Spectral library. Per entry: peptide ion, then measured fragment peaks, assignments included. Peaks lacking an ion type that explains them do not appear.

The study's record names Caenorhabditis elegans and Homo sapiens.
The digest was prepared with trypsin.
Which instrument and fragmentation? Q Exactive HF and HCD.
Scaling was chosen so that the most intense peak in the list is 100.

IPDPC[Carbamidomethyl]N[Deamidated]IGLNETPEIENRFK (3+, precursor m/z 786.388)
{1032.548, 100} [y(8)]
{516.777, 40} [y(8)^2+]
{213.087, 26} [internal-PD]
{806.454, 23} [y(6)]
{698.280, 22} [b(6)]
{868.387, 22} [b(8)]
{935.497, 17} [y(7)]
{693.369, 17} [y(5)]
{564.326, 16} [y(4)]
{1016.501, 16} [y(17)^2+]
{227.103, 16} [internal-PE]
{244.093, 15} [internal-NE]
{1133.594, 14} [y(9)]
{373.118, 13} [internal-DPC[Carbamidomethyl]]
{199.108, 13} [internal-TP]
{185.092, 12} [internal-PD-CO]
{981.476, 11} [b(9)]
{1095.515, 10} [b(10)]
{811.363, 9} [b(7)]
{228.134, 9} [internal-LN]
{326.171, 9} [b(3)]
{1015.526, 9} [y(8)-NH3]
{486.201, 8} [internal-PC[Carbamidomethyl]N[Deamidated]I]
{567.302, 8} [y(9)^2+]
{171.113, 8} [internal-IG]
{226.082, 8} [internal-NE-H2O]
{840.394, 7} [a(8)]
{585.197, 7} [internal-PDPC[Carbamidomethyl]N[Deamidated]]
{851.355, 7} [b(8)-NH3]
{1546.787, 7} [y(13)]
{1376.685, 6} [y(11)]
{681.249, 6} [b(6)-NH3]
{1262.641, 6} [y(10)]
{183.149, 6} [a(2)]
{1007.981, 5} [y(17)-NH3^2+]
{211.143, 5} [b(2)]
{953.473, 5} [a(9)]
{783.367, 5} [a(7)]
{773.896, 4} [y(13)^2+]
{285.155, 4} [internal-GLN]
Confidence: high, 95%

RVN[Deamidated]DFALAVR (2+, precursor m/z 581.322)
{86.097, 100} [L/I immonium]
{371.203, 66} [b(3)]
{175.119, 65} [y(1)]
{791.444, 45} [y(7)]
{572.811, 37} [parent-NH3^2+]
{676.418, 27} [y(6)]
{906.467, 22} [y(8)]
{256.177, 18} [b(2)]
{274.188, 18} [y(2)]
{120.081, 17} [F immonium]
{228.182, 17} [a(2)]
{486.230, 15} [b(4)]
{257.161, 13} [y(2)-NH3]
{215.103, 13} [internal-VN[Deamidated]]
{112.087, 13} [R-NH3 immonium]
{817.422, 12} [b(7)]
{888.464, 12} [b(8)]
{158.092, 11} [y(1)-NH3]
{704.336, 9} [b(6)]
{171.112, 8} [internal-AV]
{157.108, 8} [y(1)-H2O]
{187.108, 8} [internal-VN[Deamidated]-CO]
Confidence: very high, 99%

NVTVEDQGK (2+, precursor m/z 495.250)
{186.124, 100} [a(2)]
{72.082, 53} [V immonium]
{147.113, 29} [y(1)]
{129.103, 28} [y(1)-H2O]
{84.081, 24} [K-NH3 immonium]
{776.378, 24} [y(7)]
{88.040, 21} [D immonium]
{130.087, 19} [y(1)-NH3]
{84.045, 18} [E-H2O immonium]
{214.119, 18} [b(2)]
{102.055, 14} [E immonium]
{101.071, 14} [Q immonium]
{576.261, 14} [y(5)]
{74.061, 12} [T immonium]
{332.193, 12} [y(3)]
{315.167, 12} [b(3)]
{447.218, 11} [y(4)]
{187.107, 10} [y(2)-NH3]
{675.330, 10} [y(6)]
{204.135, 10} [y(2)]
{87.056, 8} [a(1)]
{558.252, 6} [y(5)-H2O]
Confidence: very high, 99%

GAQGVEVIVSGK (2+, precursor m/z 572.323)
{101.071, 100} [a(2)]
{291.166, 58} [y(3)]
{129.066, 43} [b(2)]
{86.097, 39} [L/I immonium]
{201.123, 36} [internal-VE-CO]
{390.234, 34} [y(4)]
{129.102, 33} [y(1)-H2O]
{731.431, 28} [y(7)]
{499.288, 27} [y(10)-H2O^2+]
{147.113, 25} [y(1)]
{887.522, 25} [y(9)]
{503.320, 23} [y(5)]
{385.210, 22} [internal-GVEV]
{84.045, 22} [E-H2O immonium]
{204.135, 20} [y(2)]
{314.146, 18} [b(4)]
{84.081, 15} [K-NH3 immonium]
{602.389, 14} [y(6)]
{229.117, 14} [internal-VE]
{130.087, 13} [y(1)-NH3]
{102.056, 12} [E immonium]
{257.125, 11} [b(3)]
{268.129, 11} [internal-GVE-H2O]
{157.097, 11} [internal-GV]
{286.139, 11} [internal-GVE]
{342.204, 10} [internal-EVI]
{186.087, 9} [internal-QG]
{185.165, 8} [internal-VI-CO]
{285.156, 7} [internal-QGV]
{213.160, 7} [internal-VI]
{830.502, 7} [y(8)]
Confidence: very high, 99%